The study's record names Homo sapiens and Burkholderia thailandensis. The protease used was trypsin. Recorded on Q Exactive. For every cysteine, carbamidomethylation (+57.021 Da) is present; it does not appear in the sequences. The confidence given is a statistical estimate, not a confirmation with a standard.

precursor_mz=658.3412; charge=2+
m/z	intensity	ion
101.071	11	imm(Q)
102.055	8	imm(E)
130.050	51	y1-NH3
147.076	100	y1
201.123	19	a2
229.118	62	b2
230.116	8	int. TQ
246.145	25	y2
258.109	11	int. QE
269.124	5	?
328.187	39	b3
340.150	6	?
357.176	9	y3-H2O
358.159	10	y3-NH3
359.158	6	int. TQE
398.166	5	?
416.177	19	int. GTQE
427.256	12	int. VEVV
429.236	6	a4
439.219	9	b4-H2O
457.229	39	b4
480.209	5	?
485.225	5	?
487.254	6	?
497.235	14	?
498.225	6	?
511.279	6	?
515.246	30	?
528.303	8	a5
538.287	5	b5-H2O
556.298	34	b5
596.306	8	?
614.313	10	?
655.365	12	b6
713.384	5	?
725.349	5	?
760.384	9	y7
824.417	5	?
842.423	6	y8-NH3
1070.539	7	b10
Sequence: VEVEVVGTQEVQ (0.99)
Chemical formula: C56H94N14O22; Theoretical neutral mass: 1314.6667 Da; Explained intensity: 82%; Bonds covered: 7 of 11; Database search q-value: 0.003; Source protein: OmpA family protein (C7S16_1638, A0AAW9CX88); Species: Burkholderia thailandensis